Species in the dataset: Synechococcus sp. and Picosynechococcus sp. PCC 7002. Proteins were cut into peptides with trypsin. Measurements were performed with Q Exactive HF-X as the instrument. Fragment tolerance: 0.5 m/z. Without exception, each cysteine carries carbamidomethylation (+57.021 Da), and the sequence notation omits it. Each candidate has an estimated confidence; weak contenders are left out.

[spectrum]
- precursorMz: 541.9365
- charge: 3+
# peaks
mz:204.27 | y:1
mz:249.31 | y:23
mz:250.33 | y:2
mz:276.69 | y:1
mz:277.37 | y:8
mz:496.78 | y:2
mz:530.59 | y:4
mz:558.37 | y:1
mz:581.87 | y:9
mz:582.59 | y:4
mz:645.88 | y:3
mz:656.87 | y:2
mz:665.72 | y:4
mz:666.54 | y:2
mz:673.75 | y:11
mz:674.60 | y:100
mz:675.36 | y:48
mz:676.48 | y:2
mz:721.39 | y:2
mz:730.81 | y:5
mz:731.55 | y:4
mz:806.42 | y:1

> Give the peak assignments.
558.37 (y4); 581.87 (y10++); 645.88 (y11++ +Q); 674.60 (y12++ +G); 730.81 (y13++ +I); 277.37 (b2 +YI); 249.31 (a2)

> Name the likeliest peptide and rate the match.
YIGQGLSVTFDHMR - 0.99

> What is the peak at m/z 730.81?
m/z 730.81 is due to y13++, that is, the last 13 residues (IGQGLSVTFDHMR), charge 2+.

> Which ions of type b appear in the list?
b2.

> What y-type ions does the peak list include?
y4, y10, y11, y12 and y13.

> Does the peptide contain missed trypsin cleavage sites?
None present.